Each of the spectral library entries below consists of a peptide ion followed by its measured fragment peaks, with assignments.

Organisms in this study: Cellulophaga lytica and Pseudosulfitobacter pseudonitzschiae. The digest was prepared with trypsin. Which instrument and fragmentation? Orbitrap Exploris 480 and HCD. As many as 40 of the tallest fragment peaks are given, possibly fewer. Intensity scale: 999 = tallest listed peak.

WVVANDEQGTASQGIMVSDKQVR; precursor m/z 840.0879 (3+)
129.102 (rel. 95) 130.065 (rel. 84) 159.092 (rel. 231)(W immonium)
170.060 (rel. 70) 175.119 (rel. 86)(y1) 186.128 (rel. 91)
241.134 (rel. 232) 258.160 (rel. 999)(a2) 269.128 (rel. 86)
286.155 (rel. 780)(b2) 385.223 (rel. 209)(b3) 530.342 (rel. 185)(y4)
582.292 (rel. 73) 645.367 (rel. 75)(y5) 674.359 (rel. 76)(y12++)
710.359 (rel. 109) 732.401 (rel. 321)(y6) 781.385 (rel. 251)
788.910 (rel. 292)(y15++) 831.469 (rel. 214)(y7) 834.422 (rel. 72)
844.432 (rel. 140)(y16-NH3++) 852.940 (rel. 186)(y16++) 917.462 (rel. 183)(y17++)
962.511 (rel. 373)(y8) 974.973 (rel. 171)(y18++) 998.528 (rel. 72)
1008.514 (rel. 80) 1023.490 (rel. 76)(y19-NH3++) 1032.001 (rel. 286)(y19++)
1059.007 (rel. 119)(b20++) 1067.521 (rel. 537)(y20++) 1108.540 (rel. 143)(y21-NH3++)
1117.056 (rel. 635)(y21++) 1132.615 (rel. 268)(y10) 1166.582 (rel. 80)(y22++)
1251.600 (rel. 105) 1260.671 (rel. 85)(y11) 1347.706 (rel. 160)(y12)
1418.741 (rel. 82)(y13)
Estimated confidence: 99%